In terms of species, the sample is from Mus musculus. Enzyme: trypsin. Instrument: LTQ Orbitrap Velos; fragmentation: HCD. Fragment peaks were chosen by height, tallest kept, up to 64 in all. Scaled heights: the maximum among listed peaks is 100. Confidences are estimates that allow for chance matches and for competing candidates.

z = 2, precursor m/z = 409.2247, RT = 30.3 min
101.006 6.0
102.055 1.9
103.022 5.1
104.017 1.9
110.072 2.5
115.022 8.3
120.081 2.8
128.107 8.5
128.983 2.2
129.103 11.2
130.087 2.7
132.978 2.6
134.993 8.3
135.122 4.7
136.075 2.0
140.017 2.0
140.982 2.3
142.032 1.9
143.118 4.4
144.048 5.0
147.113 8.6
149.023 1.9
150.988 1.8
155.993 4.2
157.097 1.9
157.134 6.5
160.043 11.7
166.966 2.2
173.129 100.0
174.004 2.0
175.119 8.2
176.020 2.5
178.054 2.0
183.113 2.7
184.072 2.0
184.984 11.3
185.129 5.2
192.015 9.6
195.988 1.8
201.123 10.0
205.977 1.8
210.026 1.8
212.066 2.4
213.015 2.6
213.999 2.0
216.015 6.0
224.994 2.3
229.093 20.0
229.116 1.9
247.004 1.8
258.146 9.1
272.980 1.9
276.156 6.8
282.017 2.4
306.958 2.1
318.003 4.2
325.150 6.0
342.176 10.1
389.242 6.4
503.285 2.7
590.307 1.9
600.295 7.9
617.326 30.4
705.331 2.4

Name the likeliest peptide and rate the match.
SINNLEK
Reliability: good, 95%

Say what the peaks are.
immonium E at 102.055, y1-H2O at 129.103, y1-NH3 at 130.087, y1 at 147.113, a2 at 173.129, b2-H2O at 183.113, b2 at 201.123, internal NN at 229.093, y2-H2O at 258.146, y2 at 276.156, internal INN at 342.176, y3 at 389.242, y4 at 503.285, y5-NH3 at 600.295, y5 at 617.326

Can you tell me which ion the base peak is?
What appears at m/z 173.129 is a2, namely the first 2 residues (SI), charge 1+, minus CO.

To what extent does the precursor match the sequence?
Compared with the calculated m/z (409.2243), the error amounts to +0.9 ppm.